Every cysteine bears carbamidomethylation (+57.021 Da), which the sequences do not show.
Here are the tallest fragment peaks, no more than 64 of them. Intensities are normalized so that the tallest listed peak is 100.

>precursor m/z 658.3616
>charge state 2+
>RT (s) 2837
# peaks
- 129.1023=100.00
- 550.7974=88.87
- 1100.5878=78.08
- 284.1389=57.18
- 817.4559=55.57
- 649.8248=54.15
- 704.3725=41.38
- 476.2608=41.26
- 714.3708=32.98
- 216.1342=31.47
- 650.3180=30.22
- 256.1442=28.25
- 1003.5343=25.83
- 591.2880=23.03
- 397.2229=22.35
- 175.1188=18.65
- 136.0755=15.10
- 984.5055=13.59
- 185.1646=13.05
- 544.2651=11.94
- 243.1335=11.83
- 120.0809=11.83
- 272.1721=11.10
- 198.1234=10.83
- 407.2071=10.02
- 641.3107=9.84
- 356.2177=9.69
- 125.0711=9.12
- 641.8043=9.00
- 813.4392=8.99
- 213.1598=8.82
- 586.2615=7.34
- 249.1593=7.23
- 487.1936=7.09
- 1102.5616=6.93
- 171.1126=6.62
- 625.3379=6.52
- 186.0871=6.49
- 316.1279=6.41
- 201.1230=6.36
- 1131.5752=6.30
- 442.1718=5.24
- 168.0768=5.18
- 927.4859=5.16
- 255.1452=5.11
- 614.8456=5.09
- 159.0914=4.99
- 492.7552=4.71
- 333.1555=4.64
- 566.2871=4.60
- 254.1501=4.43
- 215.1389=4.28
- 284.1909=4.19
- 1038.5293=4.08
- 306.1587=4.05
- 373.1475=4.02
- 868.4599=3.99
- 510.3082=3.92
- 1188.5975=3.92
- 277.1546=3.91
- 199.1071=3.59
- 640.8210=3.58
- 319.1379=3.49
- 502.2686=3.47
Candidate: SKPWLLDGFPR
Probability: 99%
Precursor mass error: +0.1 ppm | Explained intensity: 55% | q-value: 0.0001 | Protein match: GTP:AMP phosphotransferase, mitochondrial (Adk3, A0A9P0CI29) | Organism: Psylliodes chrysocephalus | Neutral mass: 1314.709 Da
Fragment ions:
y9^2: 550.7974
y9: 1100.5878
internal-PW: 284.1389
y7: 817.4559
y6: 704.3725
y4: 476.2608
b2: 216.1342
internal-PW-28: 256.1442
y8: 1003.5343
y5: 591.2880
internal-PWL: 397.2229
y1: 175.1188
F immonium: 120.0809
y2: 272.1721
b2-18: 198.1234
internal-PWLLD: 625.3379
y2-17: 255.1452
y10^2: 614.8456
W immonium: 159.0914
internal-PWLL: 510.3082
b2-17: 199.1071
y8^2: 502.2686

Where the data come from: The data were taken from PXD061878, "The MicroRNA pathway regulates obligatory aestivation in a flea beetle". The sample was sourced from Psylliodes chrysocephalus. Recorded for this sample: material: whole body, adult females (pool of 4). Protease: trypsin. Mass spectrometer: Q Exactive. Fragmentation method: HCD.